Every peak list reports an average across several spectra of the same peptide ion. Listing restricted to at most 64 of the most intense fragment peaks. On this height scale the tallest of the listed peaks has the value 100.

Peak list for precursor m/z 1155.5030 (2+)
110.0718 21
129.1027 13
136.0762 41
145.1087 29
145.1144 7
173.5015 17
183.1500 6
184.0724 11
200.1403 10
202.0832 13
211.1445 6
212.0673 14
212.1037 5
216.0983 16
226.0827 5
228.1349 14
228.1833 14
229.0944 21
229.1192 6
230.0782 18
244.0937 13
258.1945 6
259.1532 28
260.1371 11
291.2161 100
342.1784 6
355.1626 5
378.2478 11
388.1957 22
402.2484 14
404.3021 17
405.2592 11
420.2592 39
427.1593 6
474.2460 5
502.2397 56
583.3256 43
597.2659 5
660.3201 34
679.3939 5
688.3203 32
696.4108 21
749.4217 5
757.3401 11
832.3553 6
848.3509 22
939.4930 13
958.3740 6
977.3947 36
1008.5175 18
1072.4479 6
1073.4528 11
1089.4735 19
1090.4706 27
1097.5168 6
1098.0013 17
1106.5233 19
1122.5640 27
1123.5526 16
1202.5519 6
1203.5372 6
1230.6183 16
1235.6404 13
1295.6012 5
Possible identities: {"[+144.1021]-NENWC[+57.0215]EINS[+79.9663]NELYEK[+144.1021]": "99%"}
Modifications: an iTRAQ 4-plex tag on the N-terminus, carbamidomethylation on C5, phosphorylation on S9 and an iTRAQ 4-plex tag on K15
Chemical formula: C90[13C]6H145N24[15N]2O36PS
Calculated monoisotopic mass: 2308.9915 Da
Intensity explained: 66%
Bond coverage: 12 of 14
Residues the ladder does not order: N8-S9, N10-E11
Annotated peaks:
136.0762 → Imm-Y
145.1087 → tag ion
200.1403 → int(IN-CO)
216.0983 → int(EN-CO)
226.0827 → int(EN-H2O)
228.1349 → int(IN)
244.0937 → int(EN)
259.1532 → b1
291.2161 → y1
388.1957 → b2
402.2484 → y2-H2O
420.2592 → y2
474.2460 → a3
502.2397 → b3
583.3256 → y3
660.3201 → a4
688.3203 → b4
696.4108 → y4
848.3509 → b5
939.4930 → y6
977.3947 → b6
1008.5175 → y7-H3PO4
1073.4528 → b7-NH3
1089.4735 → y7-NH3
1090.4706 → b7
1122.5640 → y8-H3PO4
1123.5526 → y8-H3PO4+i
1235.6404 → y9-H3PO4

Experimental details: The analysed material came from Plasmodium falciparum. Fragmented by HCD.